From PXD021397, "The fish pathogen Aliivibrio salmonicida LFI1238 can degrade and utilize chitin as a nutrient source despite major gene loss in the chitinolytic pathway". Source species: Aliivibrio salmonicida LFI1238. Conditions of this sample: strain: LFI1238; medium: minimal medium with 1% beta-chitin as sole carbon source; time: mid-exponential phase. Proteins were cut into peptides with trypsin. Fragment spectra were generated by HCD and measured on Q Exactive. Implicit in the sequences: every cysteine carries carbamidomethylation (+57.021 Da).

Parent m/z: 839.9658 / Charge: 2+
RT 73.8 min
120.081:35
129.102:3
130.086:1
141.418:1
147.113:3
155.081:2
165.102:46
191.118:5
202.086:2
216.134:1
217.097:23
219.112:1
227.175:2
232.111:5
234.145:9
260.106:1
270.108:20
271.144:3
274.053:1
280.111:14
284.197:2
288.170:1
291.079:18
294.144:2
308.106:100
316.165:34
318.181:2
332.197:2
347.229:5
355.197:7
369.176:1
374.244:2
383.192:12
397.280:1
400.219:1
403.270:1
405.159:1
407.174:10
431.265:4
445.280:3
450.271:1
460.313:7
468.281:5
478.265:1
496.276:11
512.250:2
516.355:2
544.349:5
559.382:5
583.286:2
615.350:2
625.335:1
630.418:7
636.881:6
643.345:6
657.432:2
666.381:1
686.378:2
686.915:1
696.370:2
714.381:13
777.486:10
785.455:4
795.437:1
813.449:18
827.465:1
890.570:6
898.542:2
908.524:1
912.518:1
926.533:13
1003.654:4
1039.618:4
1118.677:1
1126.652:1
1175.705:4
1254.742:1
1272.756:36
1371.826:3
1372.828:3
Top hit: FCVPGDLLFAVLLSK (prob. 0.99)
Modifications: only the fixed ones | Formula: C80H127N17O20S | Explained intensity: 60% | Source protein: DUF3581 domain-containing protein (VSAL_I1766, B6EN40) | Observed mass: 1677.917 Da | Order taken from the database: F1-C2
Peaks accounted for: 120.081 [immonium F], 129.102 [y1-H2O], 130.086 [y1-NH3], 147.113 [y1], 155.081 [internal PG], 191.118 [internal FA-CO], 216.134 [y2-H2O], 219.112 [internal FA], 227.175 [internal LL], 232.111 [internal CV-CO], 234.145 [y2], 260.106 [internal CV], 270.108 [internal PGD], 280.111 [a2], 284.197 [internal AVL], 308.106 [b2], 318.181 [internal FAV], 332.197 [internal LFA], 347.229 [y3], 369.176 [internal VPGD], 374.244 [internal LLF], 383.192 [internal PGDL], 397.280 [internal AVLL], 407.174 [b3], 431.265 [internal LFAV], 445.280 [internal LLFA], 460.313 [y4], 496.276 [internal PGDLL], 559.382 [y5], 630.418 [y6], 636.881 [y12^2], 643.345 [internal PGDLLF], 777.486 [y7], 890.570 [y8], 1003.654 [y9], 1118.677 [y10], 1175.705 [y11], 1254.742 [y12-H2O], 1272.756 [y12], 1371.826 [y13], 1372.828 [y13+i]